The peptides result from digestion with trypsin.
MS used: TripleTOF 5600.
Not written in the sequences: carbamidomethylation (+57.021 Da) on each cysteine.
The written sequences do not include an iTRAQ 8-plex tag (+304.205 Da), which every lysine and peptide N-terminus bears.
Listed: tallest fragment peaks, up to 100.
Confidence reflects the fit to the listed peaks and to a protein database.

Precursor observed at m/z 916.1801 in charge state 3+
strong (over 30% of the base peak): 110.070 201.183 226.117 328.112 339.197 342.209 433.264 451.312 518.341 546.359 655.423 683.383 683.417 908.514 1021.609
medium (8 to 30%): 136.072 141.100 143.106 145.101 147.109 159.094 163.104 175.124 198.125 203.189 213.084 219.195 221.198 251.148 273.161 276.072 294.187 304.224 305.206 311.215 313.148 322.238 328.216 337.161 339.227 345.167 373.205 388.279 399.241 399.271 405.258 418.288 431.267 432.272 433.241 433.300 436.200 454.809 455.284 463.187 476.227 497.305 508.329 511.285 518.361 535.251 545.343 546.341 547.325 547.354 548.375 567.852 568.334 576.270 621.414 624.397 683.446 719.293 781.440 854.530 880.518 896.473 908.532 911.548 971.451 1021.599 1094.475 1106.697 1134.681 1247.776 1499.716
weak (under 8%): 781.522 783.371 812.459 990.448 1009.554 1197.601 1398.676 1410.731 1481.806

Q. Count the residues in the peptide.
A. Residue count: 18.

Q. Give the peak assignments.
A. 451.312 -> y1; 621.414 -> y3; 311.215 -> y3^2; 781.440 -> y4; 896.473 -> y5; 1009.554 -> y6; 1499.716 -> y10; 433.264 -> b1; 546.359 -> b2; 683.417 -> b3; 342.209 -> b3^2; 908.532 -> b5; 1021.609 -> b6; 1134.681 -> b7; 567.852 -> b7^2; 1247.776 -> b8; 624.397 -> b8^2; 518.361 -> a2; 655.423 -> a3; 1106.697 -> a7; 328.112 -> int(PDD); 110.070 -> imm H

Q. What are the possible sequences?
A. QLHPQLLLPDDYLDCLGK (99%)